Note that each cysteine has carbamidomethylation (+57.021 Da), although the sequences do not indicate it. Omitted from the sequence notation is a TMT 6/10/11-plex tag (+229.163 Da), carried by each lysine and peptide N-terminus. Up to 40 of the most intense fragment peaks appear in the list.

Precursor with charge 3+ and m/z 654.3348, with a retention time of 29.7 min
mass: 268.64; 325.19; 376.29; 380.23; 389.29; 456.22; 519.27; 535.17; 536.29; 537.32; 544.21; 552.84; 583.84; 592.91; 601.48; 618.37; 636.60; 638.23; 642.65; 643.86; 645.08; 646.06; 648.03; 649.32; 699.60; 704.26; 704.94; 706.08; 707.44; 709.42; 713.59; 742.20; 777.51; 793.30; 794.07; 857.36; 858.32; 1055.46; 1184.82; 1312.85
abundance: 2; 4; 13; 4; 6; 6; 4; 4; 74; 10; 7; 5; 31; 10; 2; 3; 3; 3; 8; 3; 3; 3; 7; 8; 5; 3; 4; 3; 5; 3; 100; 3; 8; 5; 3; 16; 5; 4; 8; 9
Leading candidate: WYYDPTEQICK - near certain
Modified residues: only the fixed ones
Error: +1.0 ppm
Explained intensity: 80%
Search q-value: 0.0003
Measured neutral mass: 1959.983 Da
Peak identities: 376.29 [y1 +K], 536.29 [y2 +C], 268.64 [y2++], 649.32 [y3 +I], 325.19 [y3++], 777.51 [y4 +Q], 389.29 [y4++], 552.84 [y7++ +PTE], 742.20 [b3 +WYY], 857.36 [b4 +D], 1055.46 [b6 +PT], 1184.82 [b7 +E], 592.91 [b7++], 1312.85 [b8 +Q], 713.59 [b9++ +I], 793.30 [b10++ +C], 601.48 [y8-H2O++], 583.84 [b7-H2O++], 537.32 [y2 M+1], 858.32 [b4 M+1]

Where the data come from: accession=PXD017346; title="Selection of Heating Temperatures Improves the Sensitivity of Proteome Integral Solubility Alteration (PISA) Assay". The sample material stems from Homo sapiens. Sample details: material: cell line lysate. Proteolysis was carried out with trypsin. MS instrument: Orbitrap Fusion | fragmentation: CID. Fragment tolerance: 0.5 m/z.